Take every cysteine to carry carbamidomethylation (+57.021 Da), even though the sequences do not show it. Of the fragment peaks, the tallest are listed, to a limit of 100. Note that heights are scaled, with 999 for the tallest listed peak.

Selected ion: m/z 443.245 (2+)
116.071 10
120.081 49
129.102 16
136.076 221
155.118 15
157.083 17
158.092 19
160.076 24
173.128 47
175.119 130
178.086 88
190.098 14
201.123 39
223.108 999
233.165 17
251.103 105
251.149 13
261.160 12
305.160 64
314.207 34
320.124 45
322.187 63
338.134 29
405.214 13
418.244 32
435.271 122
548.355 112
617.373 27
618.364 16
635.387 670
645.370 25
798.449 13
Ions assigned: 175.119 y1 +R, 322.187 y2 +F, 435.271 y3 +L, 548.355 y4 +L, 635.387 y5 +S, 798.449 y6 +Y, 251.103 b2 +SY, 338.134 b3 +S, 158.092 y1-17, 305.160 y2-17, 418.244 y3-17, 617.373 y5-18, 618.364 y5-17, 320.124 b3-18, 223.108 a2, 173.128 int(SL-28), 201.123 int(SL), 233.165 int(LF-28), 261.160 int(LF), 314.207 int(SLL), 120.081 imm(F), 136.076 imm(Y)
ID: SYSLLFR
Confidence in the match: very strong
Other contenders: none close
Modifications: none
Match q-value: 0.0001
Protein: Polycomb protein Suz12 (Suz12, Q80U70)
Precursor neutral mass: 884.475 Da
Stretches of unproven order: none

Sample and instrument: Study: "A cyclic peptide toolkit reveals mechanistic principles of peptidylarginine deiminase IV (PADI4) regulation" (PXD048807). organism=Mus musculus. Recorded for this sample: strain: E14 mouse embryonic stem cells; material: cell lysate; genotype: stable expression of human PADI4; extract: cyclic peptide pull-down. The peptides come from proteins digested with trypsin. The measurements used Q Exactive as the mass spectrometer and HCD for fragmentation.